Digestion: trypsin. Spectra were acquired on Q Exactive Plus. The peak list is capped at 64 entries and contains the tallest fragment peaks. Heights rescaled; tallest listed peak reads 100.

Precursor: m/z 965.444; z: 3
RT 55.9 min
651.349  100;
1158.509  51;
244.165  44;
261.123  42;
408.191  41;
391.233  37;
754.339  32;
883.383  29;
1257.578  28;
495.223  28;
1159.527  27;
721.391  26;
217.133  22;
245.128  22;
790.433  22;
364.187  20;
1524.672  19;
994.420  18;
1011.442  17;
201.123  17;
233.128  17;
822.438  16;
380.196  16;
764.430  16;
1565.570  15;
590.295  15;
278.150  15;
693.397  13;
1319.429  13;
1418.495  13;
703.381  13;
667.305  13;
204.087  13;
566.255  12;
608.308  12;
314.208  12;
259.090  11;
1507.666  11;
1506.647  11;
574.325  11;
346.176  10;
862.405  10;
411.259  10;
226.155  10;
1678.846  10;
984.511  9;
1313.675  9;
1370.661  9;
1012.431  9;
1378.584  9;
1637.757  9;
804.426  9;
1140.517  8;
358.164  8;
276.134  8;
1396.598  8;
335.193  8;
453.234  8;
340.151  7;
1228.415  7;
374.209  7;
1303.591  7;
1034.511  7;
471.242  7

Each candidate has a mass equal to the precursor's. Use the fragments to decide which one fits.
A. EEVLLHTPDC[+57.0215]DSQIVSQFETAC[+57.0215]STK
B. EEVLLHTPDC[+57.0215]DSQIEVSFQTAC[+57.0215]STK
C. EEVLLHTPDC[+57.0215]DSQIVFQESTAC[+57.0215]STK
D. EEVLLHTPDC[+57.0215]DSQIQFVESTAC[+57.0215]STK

C, which is EEVLLHTPDC[+57.0215]DSQIVFQESTAC[+57.0215]STK. Matched b and y ions: 16 for A, 15 for B, 19 for C and 17 for D.

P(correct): 95%
Peak assignments:
335.193,y3
495.223,y4
566.255,y5
667.305,y6
754.339,y7
883.383,y8
1011.442,y9
1158.509,y10
1257.578,y11
1370.661,y12
259.090,b2
358.164,b3
471.242,b4
721.391,b6
822.438,b7
1034.511,b9
1396.598,b12
1524.672,b13
1637.757,b14
994.420,y9-NH3
1140.517,y10-H2O
340.151,b3-H2O
453.234,b4-H2O
703.381,b6-H2O
804.426,b7-H2O
1378.584,b12-H2O
1506.647,b13-H2O
1507.666,b13-NH3
693.397,a6